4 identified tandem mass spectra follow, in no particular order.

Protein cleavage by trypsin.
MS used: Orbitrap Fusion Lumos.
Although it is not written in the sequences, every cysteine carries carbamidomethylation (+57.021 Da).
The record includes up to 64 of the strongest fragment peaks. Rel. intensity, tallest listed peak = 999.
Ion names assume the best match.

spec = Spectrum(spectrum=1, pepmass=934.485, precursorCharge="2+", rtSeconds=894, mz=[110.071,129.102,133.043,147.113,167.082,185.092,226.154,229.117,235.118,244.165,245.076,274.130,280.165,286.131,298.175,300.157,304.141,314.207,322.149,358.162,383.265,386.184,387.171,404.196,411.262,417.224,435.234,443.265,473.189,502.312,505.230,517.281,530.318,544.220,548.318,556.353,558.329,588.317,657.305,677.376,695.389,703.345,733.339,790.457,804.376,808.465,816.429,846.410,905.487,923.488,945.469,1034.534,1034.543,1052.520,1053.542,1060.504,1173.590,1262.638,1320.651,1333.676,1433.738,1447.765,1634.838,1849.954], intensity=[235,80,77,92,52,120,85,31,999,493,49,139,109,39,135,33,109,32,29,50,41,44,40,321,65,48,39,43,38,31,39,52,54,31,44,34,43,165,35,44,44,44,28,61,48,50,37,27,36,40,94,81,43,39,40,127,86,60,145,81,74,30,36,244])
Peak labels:
ion	m/z
H immonium	110.071
y1-H2O	129.102
C(cam) immonium	133.043
y1	147.113
internal PS-H2O	167.082
internal PS	185.092
y2-H2O	226.154
internal ID	229.117
b2	235.118
y2	244.165
internal DE	245.076
internal PSI-H2O	280.165
internal PSI	298.175
internal LDA	300.157
b3-H2O	304.141
internal SII	314.207
b3	322.149
internal IDE	358.162
y3-H2O	386.184
y3-NH3	387.171
y3	404.196
internal PSII	411.262
b4-H2O	417.224
b4	435.234
internal DELD	473.189
internal FIDE	505.230
y4	517.281
b5	548.318
internal PSIIF	558.329
y5	588.317
b6-H2O	677.376
b6	695.389
y6	703.345
b7-H2O	790.457
b7	808.465
y7	816.429
b8-H2O	905.487
y8	945.469
b9-H2O	1034.534
y9	1060.504
y10	1173.590
b11-H2O	1262.638
y11	1320.651
b12-H2O	1333.676
y12	1433.738
Interpretation: HPSIIFIDELDALCPK (0.99)
Bonds covered: 14 of 15 | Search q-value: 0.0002 | Residues the ladder does not order: H1-P2

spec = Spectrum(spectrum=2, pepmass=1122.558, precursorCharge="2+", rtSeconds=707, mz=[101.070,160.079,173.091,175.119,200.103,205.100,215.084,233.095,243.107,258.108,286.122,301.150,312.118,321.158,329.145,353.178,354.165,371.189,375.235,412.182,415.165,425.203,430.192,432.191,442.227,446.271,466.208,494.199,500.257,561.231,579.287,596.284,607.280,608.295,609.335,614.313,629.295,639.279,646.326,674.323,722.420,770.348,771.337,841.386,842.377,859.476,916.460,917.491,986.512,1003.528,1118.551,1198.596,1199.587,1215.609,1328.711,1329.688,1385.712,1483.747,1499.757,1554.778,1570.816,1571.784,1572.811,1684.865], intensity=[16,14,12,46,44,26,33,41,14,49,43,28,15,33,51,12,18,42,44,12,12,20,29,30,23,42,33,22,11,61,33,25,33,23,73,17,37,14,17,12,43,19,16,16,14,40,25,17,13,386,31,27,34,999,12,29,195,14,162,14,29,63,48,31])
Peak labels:
ion	m/z
Q immonium	101.070
internal TA	173.091
y1	175.119
internal AQ	200.103
a2	205.100
b2-H2O	215.084
b2	233.095
internal ANG	243.107
internal QE	258.108
b3-H2O	286.122
internal TAQ	301.150
internal AQE	329.145
internal QEL	371.189
y3	375.235
b4-NH3	415.165
internal TAQE	430.192
b4	432.191
internal AQEL	442.227
y4	446.271
internal PDSGH	494.199
b5	561.231
internal PDSGHL	607.280
y5	609.335
a6	646.326
b6	674.323
y6	722.420
b8-H2O	841.386
b8-NH3	842.377
y7	859.476
y9-NH3	986.512
y9	1003.528
y10	1118.551
y11-NH3	1198.596
y11	1215.609
y13	1385.712
y14	1499.757
Interpretation: MTAQELANGIPDSGHLYASIR (0.99)
Bonds covered: 15 of 20 | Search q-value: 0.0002 | Residues the ladder does not order: M1-T2, A3-Q4, G9-I10, S13-G14, S19-I20

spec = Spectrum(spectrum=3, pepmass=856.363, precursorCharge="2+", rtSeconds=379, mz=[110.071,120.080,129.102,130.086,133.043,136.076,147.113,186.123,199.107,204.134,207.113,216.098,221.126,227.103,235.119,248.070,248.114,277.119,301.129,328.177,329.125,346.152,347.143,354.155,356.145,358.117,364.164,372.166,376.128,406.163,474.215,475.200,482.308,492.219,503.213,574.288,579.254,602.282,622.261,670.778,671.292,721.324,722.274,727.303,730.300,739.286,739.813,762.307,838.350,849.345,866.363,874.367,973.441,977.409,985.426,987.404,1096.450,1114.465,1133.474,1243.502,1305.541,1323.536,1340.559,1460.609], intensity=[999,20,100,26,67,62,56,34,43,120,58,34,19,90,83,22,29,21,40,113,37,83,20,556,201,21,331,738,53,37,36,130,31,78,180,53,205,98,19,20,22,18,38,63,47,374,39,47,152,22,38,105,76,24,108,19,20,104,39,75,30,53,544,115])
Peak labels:
ion	m/z
H immonium	110.071
F immonium	120.080
y1-H2O	129.102
y1-NH3	130.086
C(cam) immonium	133.043
Y immonium	136.076
y1	147.113
y2-H2O	186.123
internal PE-CO	199.107
y2	204.134
a2	207.113
internal SQ	216.098
internal PE	227.103
internal HP	235.119
internal CS	248.070
internal EF	277.119
internal YH	301.129
y3-H2O	346.152
b3-H2O	354.155
internal PEE	356.145
internal CSQ-H2O	358.117
y3	364.164
b3	372.166
internal CSQ	376.128
internal EEF	406.163
y4-H2O	474.215
y4-NH3	475.200
y4	492.219
internal PEEF	503.213
y5	579.254
internal PEEFV	602.282
y10^2+	622.261
y11^2+	670.778
b6	727.303
y12-H2O^2+	730.300
y6	739.286
internal PEEFVC	762.307
y7	838.350
b7	874.367
b8	973.441
y8	985.426
y9-H2O	1096.450
y9	1114.465
b9	1133.474
y10	1243.502
y11-NH3	1323.536
y11	1340.559
Interpretation: AYHPEEFVCSQCGK (0.99)
Bonds covered: 11 of 13 | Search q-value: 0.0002 | Residues the ladder does not order: A1-H3

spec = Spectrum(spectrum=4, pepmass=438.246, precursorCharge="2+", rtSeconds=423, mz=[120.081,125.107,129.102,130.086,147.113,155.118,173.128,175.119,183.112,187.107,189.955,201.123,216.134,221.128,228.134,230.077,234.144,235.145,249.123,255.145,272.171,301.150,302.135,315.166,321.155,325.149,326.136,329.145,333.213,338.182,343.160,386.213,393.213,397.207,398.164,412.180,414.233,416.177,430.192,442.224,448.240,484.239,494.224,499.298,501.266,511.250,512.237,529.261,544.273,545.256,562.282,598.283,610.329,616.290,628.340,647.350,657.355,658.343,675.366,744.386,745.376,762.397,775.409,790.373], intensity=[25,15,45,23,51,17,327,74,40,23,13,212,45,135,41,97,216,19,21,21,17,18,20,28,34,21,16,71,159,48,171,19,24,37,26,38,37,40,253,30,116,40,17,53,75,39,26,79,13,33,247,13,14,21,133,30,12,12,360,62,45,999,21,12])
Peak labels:
ion	m/z
y1-H2O	129.102
y1-NH3	130.086
y1	147.113
a2	173.128
b2-H2O	183.112
internal VS	187.107
b2	201.123
y2-H2O	216.134
internal LN	228.134
internal ND	230.077
y2	234.144
internal DVS	302.135
internal SLN	315.166
internal NDV	329.145
y3	333.213
internal LND	343.160
internal NDVS	416.177
internal SLND	430.192
y4	448.240
y5-H2O	544.273
y5-NH3	545.256
y5	562.282
y6-H2O	657.355
y6-NH3	658.343
y6	675.366
y7-H2O	744.386
y7-NH3	745.376
y7	762.397
Interpretation: ISLNDVSK (0.99)
Bonds covered: 7 of 7 | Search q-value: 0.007 | Residues the ladder does not order: none